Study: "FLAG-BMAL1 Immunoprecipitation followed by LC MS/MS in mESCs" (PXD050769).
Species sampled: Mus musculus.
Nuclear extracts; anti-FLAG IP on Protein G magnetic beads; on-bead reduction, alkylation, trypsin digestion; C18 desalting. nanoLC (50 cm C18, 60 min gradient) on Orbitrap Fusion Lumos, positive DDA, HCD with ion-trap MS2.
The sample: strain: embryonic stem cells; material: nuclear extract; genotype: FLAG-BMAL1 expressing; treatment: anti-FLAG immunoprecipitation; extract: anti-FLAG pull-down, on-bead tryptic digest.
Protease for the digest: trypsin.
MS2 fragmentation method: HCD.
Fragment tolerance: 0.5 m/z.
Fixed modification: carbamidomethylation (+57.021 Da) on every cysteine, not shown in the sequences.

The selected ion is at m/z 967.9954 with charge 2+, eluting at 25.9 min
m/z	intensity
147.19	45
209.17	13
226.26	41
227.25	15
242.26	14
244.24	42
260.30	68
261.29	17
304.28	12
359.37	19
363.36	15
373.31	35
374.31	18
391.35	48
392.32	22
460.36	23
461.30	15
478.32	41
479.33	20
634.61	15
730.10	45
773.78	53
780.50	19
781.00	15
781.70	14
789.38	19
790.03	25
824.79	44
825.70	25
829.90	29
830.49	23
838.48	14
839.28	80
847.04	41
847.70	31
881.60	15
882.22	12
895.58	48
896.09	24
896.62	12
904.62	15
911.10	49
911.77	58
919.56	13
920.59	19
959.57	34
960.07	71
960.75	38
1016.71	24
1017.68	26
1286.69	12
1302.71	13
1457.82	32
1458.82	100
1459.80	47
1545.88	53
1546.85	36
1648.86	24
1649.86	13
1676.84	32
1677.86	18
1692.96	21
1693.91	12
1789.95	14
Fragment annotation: y1+ = 147.19, y2+ = 260.30, y3+ = 359.37, y4+ = 460.36, y6+ = 634.61, y9+ = 1016.71, y13+ = 1457.82, b2+ = 244.24, b3+ = 391.35, b4+ = 478.32, b8+ = 919.56, b15++ = 838.48, y2-H2O+ = 242.26, b2-H2O+ = 226.26, b3-H2O+ = 373.31, a3+ = 363.36
Ranked matches:
- DKFSPTQDRPESSTVLK, high, 99%
Formula: C83H135N23O30
Error: +0.9 ppm
Matched intensity: 26%
Backbone bonds with an ion: 9 of 16
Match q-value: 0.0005
Protein: Serine/arginine repetitive matrix protein 2 (Srrm2, Q8BTI8)
Species: Mus musculus
Neutral mass: 1933.976 Da